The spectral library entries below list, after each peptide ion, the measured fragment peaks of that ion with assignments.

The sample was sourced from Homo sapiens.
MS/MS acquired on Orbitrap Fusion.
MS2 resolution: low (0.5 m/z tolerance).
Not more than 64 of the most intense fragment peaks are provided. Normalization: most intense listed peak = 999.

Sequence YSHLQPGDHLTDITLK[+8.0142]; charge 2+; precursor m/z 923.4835
<pre>
155.1,200 [y1]
223.2,154 [a2]
225.1,99
251.1,266 [b2 or y2-17]
268.1,177 [y2]
338.2,100
352.1,116
361.2,195
369.2,188 [y3]
370.1,411 [b3-18]
371.1,93 [b3-18 M+1]
379.2,221
388.2,985 [b3]
389.2,246 [b3 M+1]
466.2,99
473.2,222 [a4]
482.3,163 [y4]
501.2,449 [b4]
502.2,142 [b4 M+1]
518.2,317 [b9^2]
519.2,109
520.2,116
558.0,100
601.3,107 [a5]
611.3,87 [b5-18]
629.3,494 [b5]
630.3,196 [b5 M+1]
656.0,124
664.5,86
683.0,289
683.8,126
698.4,141 [y6]
736.3,302
737.3,102
781.1,180
781.9,94
798.6,137 [y14^2]
844.2,99
847.3,99
849.4,191
850.4,118
860.4,98
932.4,171
933.4,97
948.5,263 [y8]
949.5,122 [y8 M+1]
950.5,118
1063.5,126 [y9]
1064.5,102 [y9 M+1]
1120.5,87 [y10]
1199.6,149
1200.6,92
1217.5,999 [y11]
1218.6,763 [y11 M+1]
1219.6,269
1327.6,103
1328.6,296
1329.6,271
1364.5,95 [b12]
1365.5,88 [b12 M+1]
1432.5,171
1433.5,103
1458.7,90 [y13]
1459.7,100 [b13-18]
</pre>
Confidence: confident, 99%

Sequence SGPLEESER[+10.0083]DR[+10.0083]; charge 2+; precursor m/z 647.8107
<pre>
120.1,172
129.1,281
137.1,157
155.0,138
167.0,112 [y1-18]
173.1,95
183.1,173
184.0,91
185.1,999 [y1]
201.0,87
211.1,130
242.1,346 [b3]
282.1,138 [y2-18]
300.1,90 [y2]
327.2,274 [a4]
340.2,93
355.2,104 [b4]
397.2,104
406.1,179
446.0,94
448.3,140 [y3-18]
451.3,100
452.8,88
466.4,152 [y3]
469.3,87
567.0,473 [y9-18^2]
570.2,89
575.9,584 [y9^2]
577.1,89
581.0,99
581.9,166
589.4,122
590.3,257
593.6,107
595.4,184 [y4]
599.4,702
600.4,140
604.3,273 [y10^2]
607.2,143
616.4,384
625.0,121
626.0,96
629.8,227
632.9,99
639.0,605 [parent-18^2]
664.3,242
682.3,136 [y5 or b7-18]
793.3,337
794.3,102
811.3,125 [y6 or b8-18]
877.3,155
904.3,96
906.3,93
921.4,96
922.4,583
923.3,166
940.4,116 [y7]
1034.5,126
1035.5,278 [y8-18]
1036.4,105 [y8-18 M+1]
1110.5,585 [b10]
1111.5,326 [b10 M+1]
1128.4,203
1129.4,154
</pre>
Confidence: confident, 99%